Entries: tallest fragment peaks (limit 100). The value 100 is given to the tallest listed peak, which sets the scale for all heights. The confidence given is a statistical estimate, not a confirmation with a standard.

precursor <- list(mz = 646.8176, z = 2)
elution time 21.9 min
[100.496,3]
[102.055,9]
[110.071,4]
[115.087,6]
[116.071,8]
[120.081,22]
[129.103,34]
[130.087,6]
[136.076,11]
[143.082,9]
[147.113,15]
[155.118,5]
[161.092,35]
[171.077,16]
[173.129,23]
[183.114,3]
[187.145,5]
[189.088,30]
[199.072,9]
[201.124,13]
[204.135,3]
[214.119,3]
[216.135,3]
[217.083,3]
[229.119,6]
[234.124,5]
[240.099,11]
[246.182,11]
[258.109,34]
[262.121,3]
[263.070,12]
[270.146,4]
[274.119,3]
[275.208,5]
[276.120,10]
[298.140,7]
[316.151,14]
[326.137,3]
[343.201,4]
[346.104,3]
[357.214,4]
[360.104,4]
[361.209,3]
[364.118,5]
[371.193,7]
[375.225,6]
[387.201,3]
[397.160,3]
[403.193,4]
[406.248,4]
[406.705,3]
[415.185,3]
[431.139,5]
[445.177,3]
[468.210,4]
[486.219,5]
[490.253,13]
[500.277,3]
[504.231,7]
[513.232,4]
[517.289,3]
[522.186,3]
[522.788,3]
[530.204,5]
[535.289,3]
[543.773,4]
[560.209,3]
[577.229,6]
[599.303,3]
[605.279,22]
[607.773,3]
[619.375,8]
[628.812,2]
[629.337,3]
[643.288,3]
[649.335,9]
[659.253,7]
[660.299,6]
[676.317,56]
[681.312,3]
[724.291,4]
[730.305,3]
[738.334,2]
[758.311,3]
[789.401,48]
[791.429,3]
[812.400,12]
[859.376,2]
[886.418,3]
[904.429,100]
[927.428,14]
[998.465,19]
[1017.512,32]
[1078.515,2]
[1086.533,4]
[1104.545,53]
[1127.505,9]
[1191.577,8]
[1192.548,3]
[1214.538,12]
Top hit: TSSLDLADDEVK
Posterior probability: 99%
Runners-up: none found
Mods: none
Elemental formula: C53H89N13O24
Mass error: +4.9 ppm
Backbone bonds with an ion: 11 of 11
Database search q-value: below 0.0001
Taxon: Methanococcus maripaludis
Annotated peaks: 102.055 E immonium, 129.103 y1-H2O, 130.087 y1-NH3, 147.113 y1, 161.092 a2, 171.077 b2-H2O, 173.129 int SL-CO, 183.114 int SL-H2O, 189.088 b2, 201.124 int SL, 229.119 int LD, 246.182 y2, 258.109 b3-H2O, 276.120 b3, 298.140 int SLD-H2O, 316.151 int SLD, 357.214 y3-H2O, 360.104 int DDE, 371.193 b4-H2O, 375.225 y3, 415.185 int DLAD, 431.139 int ADDE, 486.219 b5-H2O, 490.253 y4, 504.231 b5, 543.773 y10-H2O²⁺, 599.303 b6-H2O, 605.279 y5, 676.317 y6, 789.401 y7, 886.418 y8-H2O, 904.429 y8, 1017.512 y9, 1086.533 y10-H2O, 1104.545 y10, 1191.577 y11
Probably mixed in: M(+15.99)DTVNFSEADYNEMKK, charge 3, m/z 646.61; its peaks: 263.070 b2, 275.208 y2, 364.118 b3, 406.248 y3, 535.289 y4, 577.229 b5, 649.335 y5, 812.400 y6, 927.428 y7, 998.465 y8, 1127.505 y9, 1214.538 y10

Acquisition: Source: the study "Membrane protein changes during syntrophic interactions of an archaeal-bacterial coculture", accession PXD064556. The study covers Nitratidesulfovibrio vulgaris str. Hildenborough and Methanococcus maripaludis S2. The proteins had been digested by trypsin. Fragmentation: HCD; instrument: Orbitrap Exploris 480.